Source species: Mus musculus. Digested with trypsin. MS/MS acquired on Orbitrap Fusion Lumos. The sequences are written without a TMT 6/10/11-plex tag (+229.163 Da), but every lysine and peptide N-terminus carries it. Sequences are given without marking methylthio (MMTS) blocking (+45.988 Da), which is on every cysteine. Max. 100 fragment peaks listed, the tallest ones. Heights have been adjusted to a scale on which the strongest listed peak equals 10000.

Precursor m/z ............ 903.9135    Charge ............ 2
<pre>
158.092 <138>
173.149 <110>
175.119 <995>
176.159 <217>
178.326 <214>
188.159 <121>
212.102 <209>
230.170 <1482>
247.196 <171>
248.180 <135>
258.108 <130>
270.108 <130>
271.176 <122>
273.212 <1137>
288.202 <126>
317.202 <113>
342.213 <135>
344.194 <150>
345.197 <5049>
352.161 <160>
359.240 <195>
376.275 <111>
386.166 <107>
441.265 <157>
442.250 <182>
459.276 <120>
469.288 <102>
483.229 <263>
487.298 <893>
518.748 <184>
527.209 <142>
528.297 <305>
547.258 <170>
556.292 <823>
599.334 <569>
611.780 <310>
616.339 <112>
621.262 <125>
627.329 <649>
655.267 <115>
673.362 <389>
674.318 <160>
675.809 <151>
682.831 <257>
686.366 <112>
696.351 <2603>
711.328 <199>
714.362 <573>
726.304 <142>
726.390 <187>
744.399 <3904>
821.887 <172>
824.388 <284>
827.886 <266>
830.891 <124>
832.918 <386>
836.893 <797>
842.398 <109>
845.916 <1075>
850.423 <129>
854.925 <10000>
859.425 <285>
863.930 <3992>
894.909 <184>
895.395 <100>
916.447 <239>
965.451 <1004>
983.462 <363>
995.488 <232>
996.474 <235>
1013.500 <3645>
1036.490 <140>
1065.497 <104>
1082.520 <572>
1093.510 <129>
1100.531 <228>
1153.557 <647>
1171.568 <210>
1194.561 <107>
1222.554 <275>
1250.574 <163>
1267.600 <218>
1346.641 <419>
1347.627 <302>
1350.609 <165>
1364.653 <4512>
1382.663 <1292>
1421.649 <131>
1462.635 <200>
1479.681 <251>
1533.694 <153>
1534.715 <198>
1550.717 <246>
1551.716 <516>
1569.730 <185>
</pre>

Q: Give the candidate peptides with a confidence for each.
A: DPNAS(ph)PGDAGEQAIR (firm)

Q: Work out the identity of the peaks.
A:
175.119  y1+
288.202  y2+
359.240  y3+
487.298  y4+
616.339  y5+
673.362  y6+
744.399  y7+
859.425  y8+
916.447  y9+
1013.500  y10+
1462.635  y14+
345.197  b1+
442.250  b2+
556.292  b3+
627.329  b4+
158.092  y1-NH3+
271.176  y2-NH3+
342.213  y3-NH3+
469.288  y4-H2O+
726.390  y7-H2O+
842.398  y8-NH3+
995.488  y10-H2O+
996.474  y10-NH3+
1082.520  y11-H3PO4+
1153.557  y12-H3PO4+
1267.600  y13-H3PO4+
1364.653  y14-H3PO4+
682.831  y14-H3PO4++
696.351  b5-H3PO4+
850.423  b7-H3PO4+
965.451  b8-H3PO4+
1036.490  b9-H3PO4+
1093.510  b10-H3PO4+
1222.554  b11-H3PO4+
1350.609  b12-H3PO4+
1421.649  b13-H3PO4+
317.202  a1+
528.297  a3+
599.334  a4+
854.925  parent-H3PO4++
894.909  parent-H2O++
895.395  parent-NH3++
212.102  int. PN
258.108  int. EQ
270.108  int. PGD
386.166  int. AGEQ
527.209  int. PGDAGE
230.170  cleaved tag

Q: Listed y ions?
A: y1, y2, y3, y4, y5, y6, y7, y8, y9, y10 and y14.

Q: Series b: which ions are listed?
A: b1, b2, b3 and b4.

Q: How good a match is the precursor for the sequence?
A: The calculated m/z comes out at 903.9147, for an error of -1.3 ppm.